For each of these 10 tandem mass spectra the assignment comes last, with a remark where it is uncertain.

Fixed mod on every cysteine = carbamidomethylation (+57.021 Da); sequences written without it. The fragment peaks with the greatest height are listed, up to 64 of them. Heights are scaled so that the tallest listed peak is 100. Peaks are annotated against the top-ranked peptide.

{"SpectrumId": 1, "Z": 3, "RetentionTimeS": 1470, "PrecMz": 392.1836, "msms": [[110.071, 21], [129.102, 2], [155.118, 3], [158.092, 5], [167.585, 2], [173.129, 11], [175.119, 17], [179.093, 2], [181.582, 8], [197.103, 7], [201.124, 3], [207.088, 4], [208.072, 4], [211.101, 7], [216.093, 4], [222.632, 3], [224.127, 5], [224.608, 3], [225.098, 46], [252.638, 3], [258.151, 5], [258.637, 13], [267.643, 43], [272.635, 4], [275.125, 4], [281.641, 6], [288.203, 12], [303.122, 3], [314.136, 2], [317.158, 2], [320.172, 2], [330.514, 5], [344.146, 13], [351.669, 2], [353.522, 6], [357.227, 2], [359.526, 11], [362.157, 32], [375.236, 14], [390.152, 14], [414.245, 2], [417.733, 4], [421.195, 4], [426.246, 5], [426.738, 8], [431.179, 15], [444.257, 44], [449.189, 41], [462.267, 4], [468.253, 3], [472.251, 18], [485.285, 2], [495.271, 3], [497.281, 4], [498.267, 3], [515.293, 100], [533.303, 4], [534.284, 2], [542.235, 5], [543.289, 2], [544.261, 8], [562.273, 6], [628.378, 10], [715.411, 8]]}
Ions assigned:
110.071: imm. H
158.092: y1-NH3+
173.129: internal SL-CO
175.119: y1+
181.582: b3++
197.103: a2+
201.124: internal SL
207.088: b2-H2O+
216.093: b4-H2O++
222.632: y4-H3PO4++
225.098: b2+
258.151: y5-H3PO4++
272.635: b5-H2O++
275.125: internal HH
281.641: b5++
288.203: y2+
317.158: b6++
344.146: b3-H2O+
351.669: b7-H3PO4++
357.227: y3-H2O+
359.526: prec-H3PO4+++
362.157: b3+
375.236: y3+
421.195: a4+
426.738: y8-H3PO4++
431.179: b4-H2O+
444.257: y4-H3PO4+
449.189: b4+
495.271: y9-H3PO4++
515.293: y5-H3PO4+
542.235: y4+
544.261: y9++
562.273: b5+
628.378: y6-H3PO4+
715.411: y7-H3PO4+
Call: SHHSLAS[Phospho]SLR 0.98

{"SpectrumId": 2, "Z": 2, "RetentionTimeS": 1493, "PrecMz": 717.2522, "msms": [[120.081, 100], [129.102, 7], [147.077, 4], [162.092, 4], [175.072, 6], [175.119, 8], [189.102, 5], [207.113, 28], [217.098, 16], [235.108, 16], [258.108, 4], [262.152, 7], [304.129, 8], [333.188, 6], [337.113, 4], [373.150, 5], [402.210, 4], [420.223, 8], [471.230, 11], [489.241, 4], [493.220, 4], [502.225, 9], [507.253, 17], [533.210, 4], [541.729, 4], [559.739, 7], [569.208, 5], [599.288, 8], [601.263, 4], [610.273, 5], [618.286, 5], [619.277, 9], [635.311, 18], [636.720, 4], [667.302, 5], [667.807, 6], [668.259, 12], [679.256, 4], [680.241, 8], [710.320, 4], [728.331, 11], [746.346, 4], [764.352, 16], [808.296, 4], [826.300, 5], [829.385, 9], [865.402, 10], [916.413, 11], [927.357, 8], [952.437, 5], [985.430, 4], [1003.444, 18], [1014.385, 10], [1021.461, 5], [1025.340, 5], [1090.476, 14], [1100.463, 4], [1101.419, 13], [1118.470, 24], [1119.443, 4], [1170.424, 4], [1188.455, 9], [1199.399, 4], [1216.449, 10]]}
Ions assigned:
120.081: imm. F
147.077: internal SS-CO
175.072: internal SS
175.119: y1+
207.113: a2+
217.098: b2-H2O+
235.108: b2+
258.108: internal EQ
262.152: y2+
304.129: b3-H3PO4+
333.188: y3+
402.210: y4-H2O+
420.223: y4+
489.241: y5-H2O+
507.253: y5+
618.286: y6-NH3+
635.311: y6+
668.259: prec-H3PO4++
746.346: y7-H2O+
764.352: y7+
865.402: y8+
1014.385: y9-H2O+
1101.419: y10-H3PO4+
1188.455: y11-H3PO4+
1199.399: y10+
Call: FSS[Phospho]S[Phospho]TEQSSASR 0.80 / FSSS[Phospho]T[Phospho]EQSSASR 0.10
The fragments leave the site open.

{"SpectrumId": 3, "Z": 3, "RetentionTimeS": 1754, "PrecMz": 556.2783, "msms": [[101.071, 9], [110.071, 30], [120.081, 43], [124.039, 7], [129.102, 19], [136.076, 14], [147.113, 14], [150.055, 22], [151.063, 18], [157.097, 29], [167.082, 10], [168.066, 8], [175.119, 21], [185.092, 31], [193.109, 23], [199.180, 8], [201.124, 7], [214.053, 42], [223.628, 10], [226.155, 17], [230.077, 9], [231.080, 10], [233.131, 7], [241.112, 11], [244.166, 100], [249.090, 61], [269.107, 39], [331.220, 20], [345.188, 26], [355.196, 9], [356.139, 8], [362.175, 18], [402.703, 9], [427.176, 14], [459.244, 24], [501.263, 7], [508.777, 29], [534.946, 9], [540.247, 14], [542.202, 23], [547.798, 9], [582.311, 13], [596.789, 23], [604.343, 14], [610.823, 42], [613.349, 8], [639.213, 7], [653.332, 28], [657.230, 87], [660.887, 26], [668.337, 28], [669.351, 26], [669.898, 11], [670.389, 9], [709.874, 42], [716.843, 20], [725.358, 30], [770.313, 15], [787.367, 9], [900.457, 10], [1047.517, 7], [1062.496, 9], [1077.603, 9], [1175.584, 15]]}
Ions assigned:
101.071: imm. Q
129.102: y1-H2O+
147.113: y1+
185.092: b2-CH4SO+
226.155: y2-H2O+
231.080: b2-H2O+
244.166: y2+
249.090: b2+
355.196: y3-NH3+
362.175: b3+
534.946: prec-CH4SO+++
540.247: y9++
547.798: y10-H3PO4++
596.789: y10++
604.343: y11-H3PO4++
653.332: y11++
660.887: y12-H3PO4++
669.351: y6+
709.874: y12++
Call: TM[Oxidation]LLLSRS[Phospho]PEAQPK 0.80 / TM[Oxidation]LLLS[Phospho]RSPEAQPK 0.20
The fragments leave the site open.

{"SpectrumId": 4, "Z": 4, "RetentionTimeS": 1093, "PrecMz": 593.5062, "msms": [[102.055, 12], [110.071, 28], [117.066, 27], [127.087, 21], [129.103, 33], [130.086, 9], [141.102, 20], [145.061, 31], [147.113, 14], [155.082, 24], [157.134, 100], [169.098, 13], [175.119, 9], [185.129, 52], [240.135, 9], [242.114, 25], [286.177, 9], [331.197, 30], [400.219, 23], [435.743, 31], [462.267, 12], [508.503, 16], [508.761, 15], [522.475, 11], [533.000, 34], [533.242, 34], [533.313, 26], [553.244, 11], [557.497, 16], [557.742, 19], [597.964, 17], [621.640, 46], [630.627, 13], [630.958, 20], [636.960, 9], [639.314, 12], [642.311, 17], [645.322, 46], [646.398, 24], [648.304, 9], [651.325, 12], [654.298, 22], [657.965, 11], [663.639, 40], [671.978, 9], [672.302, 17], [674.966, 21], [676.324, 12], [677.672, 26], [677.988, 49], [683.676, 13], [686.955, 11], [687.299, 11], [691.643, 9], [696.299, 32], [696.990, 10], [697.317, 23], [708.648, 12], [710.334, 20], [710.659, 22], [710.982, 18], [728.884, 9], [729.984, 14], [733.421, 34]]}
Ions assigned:
102.055: imm. E
110.071: imm. H
117.066: a2+
145.061: b2+
175.119: y1+
242.114: b3+
435.743: y8++
462.267: y4+
557.497: y19++++
557.742: y19++++ isotope
686.955: y17+++
728.884: y13-H3PO4++
733.421: y7+
Call: SGPAAS[Phospho]EHS[Phospho]HRSHHSLASSLR 0.50 / SGPAAS[Phospho]EHSHRS[Phospho]HHSLASSLR 0.40 / SGPAASEHS[Phospho]HRS[Phospho]HHSLASSLR 0.05
The fragments leave the site open.

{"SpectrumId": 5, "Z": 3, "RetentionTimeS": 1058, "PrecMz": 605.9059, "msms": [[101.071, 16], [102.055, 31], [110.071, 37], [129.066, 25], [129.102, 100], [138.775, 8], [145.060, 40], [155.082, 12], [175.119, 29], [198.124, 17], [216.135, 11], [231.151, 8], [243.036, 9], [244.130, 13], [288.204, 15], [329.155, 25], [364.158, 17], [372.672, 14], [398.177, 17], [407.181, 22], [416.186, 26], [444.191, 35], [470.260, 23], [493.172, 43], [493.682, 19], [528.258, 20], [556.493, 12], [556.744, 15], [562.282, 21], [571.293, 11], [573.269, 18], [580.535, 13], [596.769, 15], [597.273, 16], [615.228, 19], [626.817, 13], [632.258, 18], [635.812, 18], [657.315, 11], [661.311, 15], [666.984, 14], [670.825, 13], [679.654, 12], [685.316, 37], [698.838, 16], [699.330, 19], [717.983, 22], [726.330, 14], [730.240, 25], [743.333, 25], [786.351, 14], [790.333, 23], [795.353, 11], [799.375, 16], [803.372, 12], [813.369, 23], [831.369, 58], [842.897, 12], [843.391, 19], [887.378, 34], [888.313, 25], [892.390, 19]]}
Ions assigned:
102.055: imm. E
110.071: imm. H
145.060: y2-H3PO4+
243.036: y2+
329.155: b5++
364.158: b6-NH3++
372.672: b6++
407.181: b7-H2O++
416.186: b7++
444.191: y9-H3PO4++
493.172: y9++
528.258: b4+
615.228: internal PGTDED
632.258: y6-H3PO4+
657.315: b5+
726.330: b6-H2O+
730.240: y6+
790.333: y8-H3PO4+
803.372: a7+
813.369: b7-H2O+
831.369: b7+
887.378: y9-H3PO4+
888.313: y8+
Call: KFDHESSPGTDEDKS[Phospho]G 0.90

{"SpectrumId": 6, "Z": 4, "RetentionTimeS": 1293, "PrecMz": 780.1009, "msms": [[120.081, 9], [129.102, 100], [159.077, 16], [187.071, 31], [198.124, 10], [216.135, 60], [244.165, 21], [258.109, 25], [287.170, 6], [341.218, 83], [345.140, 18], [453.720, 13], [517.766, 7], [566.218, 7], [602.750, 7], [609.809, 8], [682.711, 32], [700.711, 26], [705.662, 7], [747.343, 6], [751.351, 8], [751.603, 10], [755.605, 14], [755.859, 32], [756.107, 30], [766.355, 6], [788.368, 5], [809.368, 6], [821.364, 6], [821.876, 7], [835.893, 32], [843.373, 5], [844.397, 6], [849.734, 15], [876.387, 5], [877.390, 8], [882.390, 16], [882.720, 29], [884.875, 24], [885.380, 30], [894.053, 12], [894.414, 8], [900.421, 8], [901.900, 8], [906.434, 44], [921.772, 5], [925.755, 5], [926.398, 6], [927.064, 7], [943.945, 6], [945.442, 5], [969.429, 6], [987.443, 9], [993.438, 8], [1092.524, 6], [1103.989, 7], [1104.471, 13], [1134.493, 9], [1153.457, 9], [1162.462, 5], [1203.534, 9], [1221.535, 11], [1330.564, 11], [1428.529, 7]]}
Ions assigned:
120.081: imm. F
129.102: y1-H2O+
159.077: a2+
187.071: b2+
198.124: internal SK-H2O
216.135: internal SK
244.165: y2+
258.109: b3+
287.170: internal ASK
341.218: y3+
345.140: b4+
453.720: y8++
517.766: y9++
566.218: internal PSDHE
602.750: b13-NH3++
609.809: y11++
755.605: prec-H3PO4++++
755.859: prec-H3PO4++++ isotope
756.107: prec-H3PO4++++ 2nd isotope
809.368: y7+
835.893: y17-H3PO4++
843.373: b9+
882.390: y26+++
882.720: y26+++ isotope
884.875: y17++
885.380: y17++ isotope
900.421: b10+
906.434: y8+
926.398: b28+++
969.429: b11-H2O+
987.443: b11+
993.438: b22-H3PO4++
1134.493: b12+
1203.534: b13-H2O+
1221.535: b13+
Call: DAASKPSGEGSFSKPGDGGS[Phospho]PSKPSDHEPPK 0.98

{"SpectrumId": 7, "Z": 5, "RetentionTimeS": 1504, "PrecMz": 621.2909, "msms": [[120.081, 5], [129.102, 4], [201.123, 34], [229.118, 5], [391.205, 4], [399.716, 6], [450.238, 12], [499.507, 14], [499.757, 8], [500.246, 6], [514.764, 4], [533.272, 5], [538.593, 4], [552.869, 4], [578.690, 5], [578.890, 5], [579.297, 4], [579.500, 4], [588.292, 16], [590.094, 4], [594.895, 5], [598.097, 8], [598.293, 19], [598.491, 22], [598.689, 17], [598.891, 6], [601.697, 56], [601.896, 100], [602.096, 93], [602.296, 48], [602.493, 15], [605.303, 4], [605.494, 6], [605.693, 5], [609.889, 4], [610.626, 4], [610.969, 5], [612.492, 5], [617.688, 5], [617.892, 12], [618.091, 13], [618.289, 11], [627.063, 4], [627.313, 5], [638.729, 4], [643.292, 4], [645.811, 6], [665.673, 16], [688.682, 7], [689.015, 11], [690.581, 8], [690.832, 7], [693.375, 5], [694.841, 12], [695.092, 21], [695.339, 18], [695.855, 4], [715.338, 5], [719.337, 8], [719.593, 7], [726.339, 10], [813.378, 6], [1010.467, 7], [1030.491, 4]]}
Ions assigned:
120.081: imm. F
201.123: a2+
229.118: b2+
391.205: y7-NH3++
399.716: y7++
450.238: y8++
500.246: b4+
514.764: y9++
538.593: y14+++
579.297: b5-H2O+
588.292: y10++
601.697: prec-H3PO4^5
601.896: prec-H3PO4^5 isotope
602.096: prec-H3PO4^5 2nd isotope
602.296: prec-H3PO4^5 3rd isotope
617.688: prec-H2O^5
617.892: prec-NH3^5
618.091: prec-NH3^5 isotope
618.289: prec-NH3^5 2nd isotope
643.292: b16+++
645.811: y11++
665.673: y17+++
726.339: b6+
813.378: b7+
1010.467: b9-H3PO4+
Call: DLDRPESQS[Phospho]PKRPPEDFETPSGERPR 0.85

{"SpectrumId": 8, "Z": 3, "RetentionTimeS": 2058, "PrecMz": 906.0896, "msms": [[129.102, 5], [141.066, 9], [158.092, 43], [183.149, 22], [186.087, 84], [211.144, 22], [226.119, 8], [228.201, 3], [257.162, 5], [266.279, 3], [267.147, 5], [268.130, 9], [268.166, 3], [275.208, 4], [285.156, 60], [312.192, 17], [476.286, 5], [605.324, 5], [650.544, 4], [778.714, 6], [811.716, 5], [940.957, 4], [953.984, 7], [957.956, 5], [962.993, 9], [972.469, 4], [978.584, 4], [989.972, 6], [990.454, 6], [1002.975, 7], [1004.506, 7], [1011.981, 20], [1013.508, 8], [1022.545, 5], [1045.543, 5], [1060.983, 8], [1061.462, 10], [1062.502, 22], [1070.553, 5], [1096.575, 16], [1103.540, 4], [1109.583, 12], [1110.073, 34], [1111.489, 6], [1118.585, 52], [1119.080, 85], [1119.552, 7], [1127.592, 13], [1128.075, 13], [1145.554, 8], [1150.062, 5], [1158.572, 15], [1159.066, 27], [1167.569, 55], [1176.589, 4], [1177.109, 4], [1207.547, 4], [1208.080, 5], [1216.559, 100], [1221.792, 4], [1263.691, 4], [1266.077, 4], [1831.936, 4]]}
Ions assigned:
129.102: y1-H2O+
158.092: a2+
183.149: internal PI-CO
186.087: b2+
211.144: internal PI
257.162: a3+
267.147: b3-H2O+
268.130: b3-NH3+
268.166: internal AVP
275.208: y2+
285.156: b3+
312.192: internal PIT
476.286: y4+
605.324: y5+
1011.981: y17-H3PO4++
1062.502: y18-H3PO4++
1111.489: y18++
1167.569: y20-H3PO4++
1207.547: y20-H2O++
1216.559: y20++
Call: NAVPITPTLNREQLS[Phospho]TS[Phospho]EENSKK 0.25 / NAVPITPTLNREQLS[Phospho]T[Phospho]SEENSKK 0.20 / NAVPITPTLNREQLST[Phospho]S[Phospho]EENSKK 0.15 / NAVPITPT[Phospho]LNREQLS[Phospho]TSEENSKK 0.10
The fragments leave the site open.

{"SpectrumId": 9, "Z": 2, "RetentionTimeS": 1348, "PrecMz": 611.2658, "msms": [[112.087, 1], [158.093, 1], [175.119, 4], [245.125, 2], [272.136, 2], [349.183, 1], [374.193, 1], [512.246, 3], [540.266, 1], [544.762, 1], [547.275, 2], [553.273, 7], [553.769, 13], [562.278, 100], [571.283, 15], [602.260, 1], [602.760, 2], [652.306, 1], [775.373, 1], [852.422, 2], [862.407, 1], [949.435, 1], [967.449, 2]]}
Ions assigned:
112.087: imm. R-NH3
158.093: y1-NH3+
175.119: y1+
245.125: y2-NH3+
272.136: b2+
349.183: y3+
512.246: y4+
562.278: prec-H3PO4++
602.260: prec-H2O++
602.760: prec-NH3++
652.306: y6-H3PO4+
775.373: b7-H3PO4+
852.422: y8-H3PO4+
862.407: b8-H3PO4+
949.435: b9-H3PO4+
967.449: y9-H3PO4+
Call: RDSLGT[Phospho]YSSR 0.55 / RDS[Phospho]LGTYSSR 0.40
The fragments leave the site open.

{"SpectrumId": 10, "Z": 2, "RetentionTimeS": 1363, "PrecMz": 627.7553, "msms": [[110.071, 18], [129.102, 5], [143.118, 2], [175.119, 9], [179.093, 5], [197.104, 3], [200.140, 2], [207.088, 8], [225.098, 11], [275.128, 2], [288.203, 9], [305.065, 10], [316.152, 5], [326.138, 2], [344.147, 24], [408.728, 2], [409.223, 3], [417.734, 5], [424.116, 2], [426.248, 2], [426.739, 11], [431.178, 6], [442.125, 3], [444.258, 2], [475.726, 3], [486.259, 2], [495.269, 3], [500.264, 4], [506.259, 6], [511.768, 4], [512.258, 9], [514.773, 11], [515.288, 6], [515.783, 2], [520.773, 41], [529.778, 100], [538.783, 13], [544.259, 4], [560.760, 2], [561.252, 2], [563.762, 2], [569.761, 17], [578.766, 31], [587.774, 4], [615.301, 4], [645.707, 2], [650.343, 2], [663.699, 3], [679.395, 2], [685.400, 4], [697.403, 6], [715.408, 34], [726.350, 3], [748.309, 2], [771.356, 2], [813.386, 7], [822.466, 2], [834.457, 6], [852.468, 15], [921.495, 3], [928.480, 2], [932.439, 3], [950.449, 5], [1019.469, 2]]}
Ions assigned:
110.071: imm. H
175.119: y1+
197.104: internal HS-CO
207.088: b2-H3PO4+
225.098: internal HS
275.128: internal HH
288.203: y2+
305.065: b2+
344.147: b3-H3PO4+
409.223: internal HSLA
424.116: b3-H2O+
426.739: y8-H3PO4++
431.178: b4-H3PO4+
442.125: b3+
444.258: y4-H3PO4+
475.726: y8++
495.269: y9-H3PO4++
515.288: y5-H3PO4+
544.259: y9++
578.766: prec-H3PO4++
615.301: b6-H3PO4+
715.408: y7-H3PO4+
726.350: y6+
813.386: y7+
852.468: y8-H3PO4+
932.439: y8-H2O+
950.449: y8+
Call: S[Phospho]HHSLASS[Phospho]LR 0.50 / S[Phospho]HHSLAS[Phospho]SLR 0.45
The fragments leave the site open.

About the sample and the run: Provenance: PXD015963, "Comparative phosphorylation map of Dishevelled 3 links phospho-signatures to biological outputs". The sample material stems from Homo sapiens. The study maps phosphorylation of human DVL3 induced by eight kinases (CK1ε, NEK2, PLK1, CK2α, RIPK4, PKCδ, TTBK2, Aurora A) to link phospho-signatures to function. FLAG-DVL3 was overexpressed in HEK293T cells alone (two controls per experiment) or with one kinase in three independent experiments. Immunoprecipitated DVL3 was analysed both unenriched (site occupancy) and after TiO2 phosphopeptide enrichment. FLAG-DVL3 immunoprecipitation, SDS-PAGE band excision, trypsin then chymotrypsin in-gel digestion; 1/10 analysed directly, 9/10 TiO2 phosphopeptide enriched; nanoLC C18 65 min gradient, Orbitrap Elite top10 DDA with HCD. Proteins were cut into peptides with trypsin. Spectra were acquired by HCD fragmentation; the instrument was LTQ Orbitrap Elite.